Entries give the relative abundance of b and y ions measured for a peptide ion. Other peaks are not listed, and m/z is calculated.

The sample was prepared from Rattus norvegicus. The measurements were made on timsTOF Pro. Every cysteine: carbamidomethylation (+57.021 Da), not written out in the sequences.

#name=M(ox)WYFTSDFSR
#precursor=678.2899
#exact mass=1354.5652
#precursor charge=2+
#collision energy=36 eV
ProductMz|Abundance|label
334.122|36|b2
409.219|12|y3
497.185|35|b3
524.246|40|y4
611.278|42|y5
644.254|26|b4
712.326|79|y6
745.301|23|b5
859.394|51|y7
1022.458|100|y8
1208.537|6|y9

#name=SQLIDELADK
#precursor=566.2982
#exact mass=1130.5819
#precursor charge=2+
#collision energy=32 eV
ProductMz|Abundance|label
216.098|73|b2
329.182|19|b3
333.177|34|y3
442.266|83|b4
446.261|15|y4
557.293|34|b5
575.304|31|y5
690.330|59|y6
803.415|86|y7
916.499|100|y8

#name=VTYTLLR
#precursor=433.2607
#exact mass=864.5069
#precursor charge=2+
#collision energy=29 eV
ProductMz|Abundance|label
288.203|23|y2
401.287|30|y3
502.335|79|y4
578.318|19|b5
665.398|90|y5
766.446|100|y6

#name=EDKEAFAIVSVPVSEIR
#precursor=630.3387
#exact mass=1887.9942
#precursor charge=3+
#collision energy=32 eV
ProductMz|Abundance|label
288.203|58|y2
373.172|67|b3
452.724|58|b8²⁺
504.278|88|y4
573.251|50|b5
603.346|19|y5
700.399|100|y6
720.320|58|b6
791.357|89|b7
799.467|34|y7
886.499|34|y8
904.441|83|b8
985.568|66|y9
1090.542|35|b10

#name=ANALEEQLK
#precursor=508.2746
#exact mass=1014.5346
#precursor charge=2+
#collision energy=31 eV
ProductMz|Abundance|label
388.255|53|y3
499.251|49|b5
517.298|64|y4
646.341|26|y5
759.425|100|y6
830.462|85|y7
944.505|40|y8

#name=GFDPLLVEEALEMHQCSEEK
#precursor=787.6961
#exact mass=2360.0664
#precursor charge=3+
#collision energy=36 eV
ProductMz|Abundance|label
320.124|24|b3
417.177|38|b4
459.193|28|y7²⁺
492.230|32|y4
524.713|43|y8²⁺
530.261|34|b5
589.234|46|y9²⁺
643.345|26|b6
652.261|54|y5
681.295|53|y11²⁺
742.413|51|b7
745.816|40|y12²⁺
780.319|23|y6
810.337|52|y13²⁺
859.872|76|y14²⁺
916.414|46|y15²⁺
972.956|75|y16²⁺
1021.482|85|y17²⁺
1048.419|29|y8
1071.536|36|b10
1078.996|100|y18²⁺
1177.461|38|y9
1619.668|28|y13

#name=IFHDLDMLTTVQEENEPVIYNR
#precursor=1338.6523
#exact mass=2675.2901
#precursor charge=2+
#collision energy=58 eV
ProductMz|Abundance|label
289.162|59|y2
398.219|49|b3
452.225|65|y3
513.246|59|b4
565.309|100|y4
626.330|76|b5
741.357|72|b6
761.430|57|y6
872.397|76|b7
890.473|58|y7
985.481|55|b8
1004.516|34|y8
1086.529|57|b9
1187.577|68|b10
1286.645|64|b11
1390.660|89|y11
1489.728|12|y12

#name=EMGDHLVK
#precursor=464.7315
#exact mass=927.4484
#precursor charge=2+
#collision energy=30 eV
ProductMz|Abundance|label
246.181|24|y2
261.090|33|b2
359.265|19|y3
433.139|21|b4
496.324|18|y4
570.198|28|b5
611.351|29|y5
668.373|100|y6
683.282|36|b6
782.350|31|b7
799.413|66|y7

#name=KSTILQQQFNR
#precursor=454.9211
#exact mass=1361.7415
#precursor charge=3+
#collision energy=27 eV
ProductMz|Abundance|label
289.162|61|y2
317.182|51|b3
400.237|100|b7²⁺
430.266|65|b4
436.230|44|y3
543.350|75|b5
564.289|51|y4
671.409|66|b6
692.347|84|y5
799.467|51|b7
820.406|37|y6

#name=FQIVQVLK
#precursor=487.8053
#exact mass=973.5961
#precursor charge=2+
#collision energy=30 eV
ProductMz|Abundance|label
276.134|51|b2
359.265|53|y3
389.218|41|b3
487.324|39|y4
586.392|14|y5
616.345|38|b5
699.476|100|y6
827.535|40|y7